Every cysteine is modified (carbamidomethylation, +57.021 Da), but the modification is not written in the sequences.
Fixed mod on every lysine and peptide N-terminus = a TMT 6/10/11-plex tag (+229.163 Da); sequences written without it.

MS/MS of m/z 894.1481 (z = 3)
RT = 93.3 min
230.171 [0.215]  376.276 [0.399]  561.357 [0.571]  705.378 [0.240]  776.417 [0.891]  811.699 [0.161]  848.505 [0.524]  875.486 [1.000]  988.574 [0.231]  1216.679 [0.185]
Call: VMSTGAVLLDVDDSSLSSIGQK (90%)
Calculated mass: 2679.4406 Da
Bond coverage: 8 of 21
Protein's organism: Danio rerio
Order taken from the database: V1-G5, L9-D10, V11-L16, S17-I19, G20-Q21
Peaks accounted for: tag ion 230.171 | y1 376.276 | y3 561.357 | b5 705.378 | b6 776.417 | y6 848.505 | b7 875.486 | b8 988.574 | b10 1216.679

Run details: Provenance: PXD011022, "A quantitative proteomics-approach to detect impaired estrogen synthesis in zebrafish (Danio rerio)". Organism: Danio rerio. Sample conditions: material: liver; time: 21 days exposure. Cleavage enzyme: trypsin. The spectra were recorded on Q Exactive.